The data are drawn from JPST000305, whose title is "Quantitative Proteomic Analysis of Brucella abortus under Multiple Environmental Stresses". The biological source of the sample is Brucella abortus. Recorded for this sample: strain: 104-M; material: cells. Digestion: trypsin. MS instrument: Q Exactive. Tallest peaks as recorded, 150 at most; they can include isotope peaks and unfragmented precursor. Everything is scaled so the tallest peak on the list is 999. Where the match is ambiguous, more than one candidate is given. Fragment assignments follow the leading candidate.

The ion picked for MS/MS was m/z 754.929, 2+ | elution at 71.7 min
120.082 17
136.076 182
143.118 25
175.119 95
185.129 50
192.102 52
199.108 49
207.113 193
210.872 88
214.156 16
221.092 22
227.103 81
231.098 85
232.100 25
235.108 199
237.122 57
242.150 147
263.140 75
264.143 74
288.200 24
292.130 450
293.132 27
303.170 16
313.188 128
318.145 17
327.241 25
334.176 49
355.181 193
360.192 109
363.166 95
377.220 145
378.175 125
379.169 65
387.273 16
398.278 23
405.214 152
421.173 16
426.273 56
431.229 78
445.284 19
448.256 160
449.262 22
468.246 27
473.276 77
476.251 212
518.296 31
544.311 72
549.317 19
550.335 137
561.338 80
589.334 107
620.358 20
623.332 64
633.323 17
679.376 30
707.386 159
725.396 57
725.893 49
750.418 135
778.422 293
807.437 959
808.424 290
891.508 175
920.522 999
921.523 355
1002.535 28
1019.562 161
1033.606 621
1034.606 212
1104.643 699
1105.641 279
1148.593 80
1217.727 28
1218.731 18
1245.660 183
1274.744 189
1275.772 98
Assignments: 920.522 y8, 807.437 y7, 1104.643 y10, 1033.606 y9, 292.130 b3, 921.523 y8 isotope, 1105.641 y10 isotope, 476.251 b5, 1034.606 y9 isotope, 235.108 b2, 207.113 a2, 1274.744 y12, 136.076 Y immonium, 448.256 a5, 405.214 b4, 242.150 internal GLA, 377.220 a4, 550.335 y4, 750.418 y6, 589.334 b6, 175.119 y1, 561.338 a6, 263.140 internal YV, 544.311 y10-NH3++, 185.129 internal LA, 334.176 internal YGL, 679.376 y5, 1217.727 y11, 293.132 b3 isotope, 288.200 y2, 221.092 internal YG, 449.262 a5 isotope, 1218.731 y11 isotope, 421.173 internal GAEY, 387.273 y3
Call: AYGLAIIGAEYVLR 0.99
Chemical formula: C71H113N17O19; Explained intensity: 68%; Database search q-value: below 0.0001; Neutral mass: 1507.843 Da; Residues whose order the peaks leave open: A1-Y2